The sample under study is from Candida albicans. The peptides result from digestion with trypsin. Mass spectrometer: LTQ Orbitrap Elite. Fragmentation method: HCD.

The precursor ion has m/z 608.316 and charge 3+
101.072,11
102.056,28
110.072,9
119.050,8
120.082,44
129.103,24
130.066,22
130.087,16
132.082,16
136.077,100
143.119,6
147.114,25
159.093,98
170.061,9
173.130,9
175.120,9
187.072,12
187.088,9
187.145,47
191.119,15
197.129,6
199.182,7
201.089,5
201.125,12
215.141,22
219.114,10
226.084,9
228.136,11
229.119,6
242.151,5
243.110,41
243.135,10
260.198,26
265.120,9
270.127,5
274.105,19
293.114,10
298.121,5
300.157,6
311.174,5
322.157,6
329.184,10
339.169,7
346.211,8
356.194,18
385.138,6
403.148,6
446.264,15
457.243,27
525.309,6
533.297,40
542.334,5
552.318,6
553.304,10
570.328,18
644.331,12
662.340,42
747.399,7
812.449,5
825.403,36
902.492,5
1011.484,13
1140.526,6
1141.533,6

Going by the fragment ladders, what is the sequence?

A precursor at m/z 608.316 with charge 3+ means a neutral mass of 1821.926 Da.

The y ladder begins at 19.018 (water plus a proton) and is read from the C-terminus:
y1 147.114: +128.096 = K
y2 260.198: +113.084 = L/I
y(n) 446.264: +186.066 = tentatively W, or A + D, or E + G, order unknown
y(n) 533.297: +87.033 = S
y(n) 662.340: +129.043 = E
y(n) 825.403: +163.063 = Y
y(n) 1011.484: +186.081 = W
y(n) 1140.526: +129.042 = E
Interval from the last y ion to the full peptide (MH+): 682.41 = an unresolved gap

b-ion series, N-terminus onward, starting at 1.007 (a proton):
b2 215.141: +214.134 = tentatively L/I + T, order unknown
b3 329.184: +114.043 = N
b4 457.243: +128.059 = Q
b5 570.328: +113.085 = L/I
b7 812.449: +242.121 = tentatively E + L/I, or K + N, or N + Q, order unknown

b 570.328 plus y 1140.526 differs from the neutral mass plus two protons by 113.09 = L/I

What the steps support is [214.134 Da]NQLLEWYES[186.066 Da]LK; they leave the rest open. Any L could be I.

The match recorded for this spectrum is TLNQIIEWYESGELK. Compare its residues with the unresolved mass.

TL weighs 214.132, for the gap of 214.134.
GE weighs 186.064, for the gap of 186.066.
Total: 1821.915 Da calculated, 1821.926 Da from the precursor.

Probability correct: 0.99
Peaks accounted for:
147.114,y1
260.198,y2
446.264,y4
533.297,y5
662.340,y6
825.403,y7
1011.484,y8
1140.526,y9
215.141,b2
329.184,b3
457.243,b4
570.328,b5
812.449,b7
129.103,y1-H2O
130.087,y1-NH3
644.331,y6-H2O
197.129,b2-H2O
311.174,b3-H2O
552.318,b5-H2O
553.304,b5-NH3
187.145,a2
542.334,a5
187.072,int GE
228.136,int LN
242.151,int QI
243.110,int NQ
243.135,int IE
265.120,int YE-CO
274.105,int ESG
293.114,int YE
300.157,int GEL
356.194,int LNQ
403.148,int ESGE
101.072,Q immonium
102.056,E immonium
136.077,Y immonium
159.093,W immonium
1141.533,y9 iso1